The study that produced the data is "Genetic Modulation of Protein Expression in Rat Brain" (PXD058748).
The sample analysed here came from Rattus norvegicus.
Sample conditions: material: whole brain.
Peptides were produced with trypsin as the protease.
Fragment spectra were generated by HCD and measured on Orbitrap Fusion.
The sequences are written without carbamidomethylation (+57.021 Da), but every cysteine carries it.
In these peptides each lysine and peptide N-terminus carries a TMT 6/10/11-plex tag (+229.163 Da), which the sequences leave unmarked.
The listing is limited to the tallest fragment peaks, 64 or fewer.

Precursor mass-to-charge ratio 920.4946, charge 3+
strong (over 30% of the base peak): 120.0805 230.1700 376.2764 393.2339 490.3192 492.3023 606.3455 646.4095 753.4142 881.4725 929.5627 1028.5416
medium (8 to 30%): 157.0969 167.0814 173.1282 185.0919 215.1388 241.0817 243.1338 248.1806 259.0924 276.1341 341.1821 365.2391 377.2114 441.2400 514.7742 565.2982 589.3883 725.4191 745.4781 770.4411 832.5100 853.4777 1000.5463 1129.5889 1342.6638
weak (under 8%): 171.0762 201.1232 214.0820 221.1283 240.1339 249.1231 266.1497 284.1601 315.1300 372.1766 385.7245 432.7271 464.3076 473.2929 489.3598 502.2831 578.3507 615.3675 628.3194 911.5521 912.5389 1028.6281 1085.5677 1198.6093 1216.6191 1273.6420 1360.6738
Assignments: 376.2764 y(1) +K | 490.3192 y(2) +N | 589.3883 y(3) +V | 646.4095 y(4) +G | 745.4781 y(5) +V | 832.5100 y(6) +S | 929.5627 y(7) +P | 1028.6281 y(8) +V | 393.2339 b(1) +Y | 492.3023 b(2) +V | 606.3455 b(3) +N | 753.4142 b(4) +F | 881.4725 b(5) +Q | 1028.5416 b(6) +F | 1129.5889 b(7) +T | 1216.6191 b(8) +S | 1273.6420 b(9) +G | 1360.6738 b(10) +S | 473.2929 y(2)-NH3 | 911.5521 y(7)-H2O | 912.5389 y(7)-NH3 | 1198.6093 b(8)-H2O | 1342.6638 b(10)-H2O | 365.2391 a(1) | 464.3076 a(2) | 578.3507 a(3) | 725.4191 a(4) | 853.4777 a(5) | 1000.5463 a(6) | 157.0969 internal VG | 167.0814 internal PS-H2O | 173.1282 internal SL-CO | 185.0919 internal PS | 201.1232 internal SL | 215.1388 internal LE-CO | 221.1283 internal FT-CO | 241.0817 internal EE-H2O | 243.1338 internal LE | 249.1231 internal FT | 259.0924 internal EE | 266.1497 internal VPS-H2O | 276.1341 internal FQ | 284.1601 internal VPS | 341.1821 internal PSVG | 372.1766 internal LEE | 120.0805 immonium F | 230.1700 intact tag
Match: YVNFQFTSGSLEEVPSVGVNK
Reliability: very strong, 99%
PTMs: only the fixed ones
Precursor mass error: +1.3 ppm
Cleavages seen: 18 of 20
Neutral mass: 2758.462 Da
Residues the ladder does not order: L11-E13